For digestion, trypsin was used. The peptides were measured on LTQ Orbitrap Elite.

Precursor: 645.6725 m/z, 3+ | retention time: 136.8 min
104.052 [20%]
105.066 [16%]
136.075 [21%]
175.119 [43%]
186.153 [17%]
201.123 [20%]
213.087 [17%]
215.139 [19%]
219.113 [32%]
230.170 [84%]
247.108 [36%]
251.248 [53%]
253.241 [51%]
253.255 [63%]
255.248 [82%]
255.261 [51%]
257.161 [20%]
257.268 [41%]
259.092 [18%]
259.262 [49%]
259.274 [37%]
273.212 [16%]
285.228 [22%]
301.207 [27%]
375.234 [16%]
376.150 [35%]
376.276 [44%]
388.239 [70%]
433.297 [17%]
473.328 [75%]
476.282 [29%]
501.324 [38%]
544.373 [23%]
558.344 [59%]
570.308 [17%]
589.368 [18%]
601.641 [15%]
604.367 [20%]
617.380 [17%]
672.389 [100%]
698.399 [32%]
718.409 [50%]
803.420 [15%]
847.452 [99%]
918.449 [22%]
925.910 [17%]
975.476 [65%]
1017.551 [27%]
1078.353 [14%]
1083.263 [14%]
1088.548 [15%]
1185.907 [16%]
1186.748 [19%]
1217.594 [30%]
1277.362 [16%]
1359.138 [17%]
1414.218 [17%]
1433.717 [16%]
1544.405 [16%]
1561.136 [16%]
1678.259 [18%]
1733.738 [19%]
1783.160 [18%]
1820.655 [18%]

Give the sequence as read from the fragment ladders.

The neutral mass of the precursor (m/z 645.6725, 3+) is 1933.996 Da.

y ions read from the C-terminal end; the starting point is water plus a proton (19.018):
y1 175.119: +156.101 = R
y3 375.234: +200.115 = a gap that may be L/I + S, or T + V (this step gives no order)
y4 476.282: +101.048 = T
y5 589.368: +113.086 = L/I
y6 718.409: +129.041 = E
y7 847.452: +129.043 = E
y9 1017.551: +170.099 = a gap that may be A + V, or G + L/I (this step gives no order)
Remainder from the last y ion to MH+: 917.45 = a stretch of undetermined residues

Take a proton (1.007) as the start and read the b series from the N-terminus:
b1 301.207: +300.200 = A with the terminal +229.16
b2 388.239: +87.032 = S
b3 501.324: +113.085 = L/I
b4 558.344: +57.020 = G
b5 672.389: +114.045 = N
b6 803.420: +131.031 = M
b7 918.449: +115.029 = tentatively D
b8 975.476: +57.027 = G
b9 1088.548: +113.072 = L/I
b10 1217.594: +129.046 = E

Sequence with mass gaps: [TMT6plex]-ASLGNM[115.029]GLEELT[200.115]R. Leu and Ile weigh the same, so both are written L.

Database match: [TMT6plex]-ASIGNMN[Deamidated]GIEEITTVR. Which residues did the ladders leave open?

N[Deamidated] weighs 115.027, for the gap of 115.029.
TV weighs 200.116, for the gap of 200.115.
Whole peptide: calculated 1933.998 Da, measured 1933.996.

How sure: 99%
What each peak is:
104.05 → immonium M
175.12 → y1
201.12 → SI internal
215.14 → IT internal
230.17 → intact tag
257.16 → y2-NH3
259.09 → EE internal
273.21 → a1
301.21 → b1
375.23 → y3
388.24 → b2
473.33 → a3
476.28 → y4
501.32 → b3
558.34 → b4
589.37 → y5
672.39 → b5
718.41 → y6
803.42 → b6
847.45 → y7
918.45 → b7
975.48 → b8
1017.55 → y9
1088.55 → b9
1217.59 → b10